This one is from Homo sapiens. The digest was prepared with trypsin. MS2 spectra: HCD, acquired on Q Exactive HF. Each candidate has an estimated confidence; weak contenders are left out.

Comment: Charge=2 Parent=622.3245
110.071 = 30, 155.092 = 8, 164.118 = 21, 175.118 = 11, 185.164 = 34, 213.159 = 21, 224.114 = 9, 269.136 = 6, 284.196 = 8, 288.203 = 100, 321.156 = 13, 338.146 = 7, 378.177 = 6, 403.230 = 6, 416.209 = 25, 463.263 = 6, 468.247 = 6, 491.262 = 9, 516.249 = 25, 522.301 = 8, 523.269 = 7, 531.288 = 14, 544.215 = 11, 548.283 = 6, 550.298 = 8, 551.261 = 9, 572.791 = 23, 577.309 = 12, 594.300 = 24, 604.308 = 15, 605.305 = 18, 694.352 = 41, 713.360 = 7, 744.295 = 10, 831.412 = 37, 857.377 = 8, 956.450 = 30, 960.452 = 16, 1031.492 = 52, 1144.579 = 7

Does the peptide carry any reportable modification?
No reportable modification.

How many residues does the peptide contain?
Length: 10 residues.

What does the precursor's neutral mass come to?
Result 1242.634 Da; calc: (m/z − 1.00728) × 2.

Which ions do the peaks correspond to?
175.118 is y1 | 288.203 is y2 | 403.230 is y3 | 531.288 is y4 | 694.352 is y5 | 831.412 is y6 | 416.209 is y6^2+ | 960.452 is y7 | 1031.492 is y8 | 516.249 is y8^2+ | 1144.579 is y9 | 572.791 is y9^2+ | 213.159 is b2 | 284.196 is b3 | 550.298 is b5 | 713.360 is b6 | 956.450 is b8 | 185.164 is a2 | 522.301 is a5 | 338.146 is internal-AEH | 544.215 is internal-HYQD | 110.071 is imm. H

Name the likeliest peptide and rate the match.
VLAEHYQDLR
ID confidence: confident
Next best: -

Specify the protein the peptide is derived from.
Nucleoside diphosphate kinase, mitochondrial (NME4, O00746), residues 80 to 89.